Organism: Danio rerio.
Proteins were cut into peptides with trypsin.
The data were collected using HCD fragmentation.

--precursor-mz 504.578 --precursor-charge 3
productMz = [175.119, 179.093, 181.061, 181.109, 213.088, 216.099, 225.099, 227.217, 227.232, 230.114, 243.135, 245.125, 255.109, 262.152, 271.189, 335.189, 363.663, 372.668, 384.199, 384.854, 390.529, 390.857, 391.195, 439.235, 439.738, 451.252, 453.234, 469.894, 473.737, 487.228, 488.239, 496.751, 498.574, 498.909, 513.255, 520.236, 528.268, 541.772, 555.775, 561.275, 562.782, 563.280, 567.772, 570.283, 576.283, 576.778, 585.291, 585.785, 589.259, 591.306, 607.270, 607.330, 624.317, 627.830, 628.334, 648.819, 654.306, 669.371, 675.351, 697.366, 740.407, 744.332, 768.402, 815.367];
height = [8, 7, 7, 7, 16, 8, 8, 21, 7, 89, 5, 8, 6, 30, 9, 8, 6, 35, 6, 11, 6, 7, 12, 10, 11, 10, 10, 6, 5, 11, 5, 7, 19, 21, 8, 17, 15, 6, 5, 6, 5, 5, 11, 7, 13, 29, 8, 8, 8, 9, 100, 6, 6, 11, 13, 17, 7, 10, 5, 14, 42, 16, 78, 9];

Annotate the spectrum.
- 175.119: y1
- 216.099: b2
- 225.099: int HS
- 245.125: y2-NH3
- 262.152: y2
- 363.663: y6-H2O 2+
- 372.668: y6 2+
- 391.195: y3
- 453.234: b8 2+
- 487.228: b4
- 488.239: b9-NH3 2+
- 496.751: b9 2+
- 498.574: p-H2O 3+
- 498.909: p-NH3 3+
- 513.255: y9 2+
- 520.236: y4
- 561.275: b10 2+
- 589.259: y5-H2O
- 591.306: y10 2+
- 607.270: y5
- 648.819: y11 2+
- 669.371: a6
- 697.366: b6
- 740.407: a7
- 744.332: y6
- 768.402: b7
- 815.367: y7

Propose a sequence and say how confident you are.
SQDRPLAHSEESR, almost certain, 99%

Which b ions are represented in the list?
b2, b4, b6, b7, b8, b9 and b10.

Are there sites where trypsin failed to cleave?
No missed cleavages.

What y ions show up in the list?
y1, y2, y3, y4, y5, y6, y7, y9, y10 and y11.